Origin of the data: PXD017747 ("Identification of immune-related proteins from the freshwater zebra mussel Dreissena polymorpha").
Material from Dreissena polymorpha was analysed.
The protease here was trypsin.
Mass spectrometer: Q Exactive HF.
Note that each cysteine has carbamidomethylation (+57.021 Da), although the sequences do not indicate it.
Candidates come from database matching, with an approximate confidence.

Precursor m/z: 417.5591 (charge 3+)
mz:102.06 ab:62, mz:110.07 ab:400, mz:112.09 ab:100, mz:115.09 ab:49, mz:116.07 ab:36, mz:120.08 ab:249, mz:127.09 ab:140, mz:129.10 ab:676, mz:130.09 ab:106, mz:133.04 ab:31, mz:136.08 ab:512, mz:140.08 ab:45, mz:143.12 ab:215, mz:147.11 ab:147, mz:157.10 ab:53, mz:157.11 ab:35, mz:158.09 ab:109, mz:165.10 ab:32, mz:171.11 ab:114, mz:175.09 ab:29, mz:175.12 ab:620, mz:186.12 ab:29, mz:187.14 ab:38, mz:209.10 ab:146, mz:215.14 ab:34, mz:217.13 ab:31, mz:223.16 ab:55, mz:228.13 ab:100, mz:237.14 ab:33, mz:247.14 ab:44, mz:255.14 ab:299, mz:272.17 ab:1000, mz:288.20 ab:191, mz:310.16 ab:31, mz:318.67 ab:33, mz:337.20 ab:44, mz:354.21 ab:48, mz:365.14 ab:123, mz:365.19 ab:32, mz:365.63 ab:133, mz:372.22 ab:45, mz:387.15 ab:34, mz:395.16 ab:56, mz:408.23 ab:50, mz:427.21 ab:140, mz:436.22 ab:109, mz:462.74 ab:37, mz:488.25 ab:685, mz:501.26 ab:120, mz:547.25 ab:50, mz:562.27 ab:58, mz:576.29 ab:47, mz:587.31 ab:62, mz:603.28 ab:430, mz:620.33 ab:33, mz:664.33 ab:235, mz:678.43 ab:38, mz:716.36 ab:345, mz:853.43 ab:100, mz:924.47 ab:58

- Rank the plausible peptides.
    VAGVAHIGENQR - firm, 99%

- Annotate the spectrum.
  102.06 [immonium E]; 110.07 [immonium H]; 112.09 [immonium R-NH3]; 143.12 [a2]; 157.11 [y1-H2O]; 158.09 [y1-NH3]; 171.11 [b2]; 175.12 [y1]; 228.13 [b3]; 365.19 [GVAH internal]; 427.21 [y7++]; 462.74 [y8++]; 576.29 [y11++]; 603.28 [y5]; 716.36 [y6]; 853.43 [y7]; 924.47 [y8]

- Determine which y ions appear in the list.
  y1, y5, y6, y7, y8 and y11.

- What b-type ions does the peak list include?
  b2 and b3.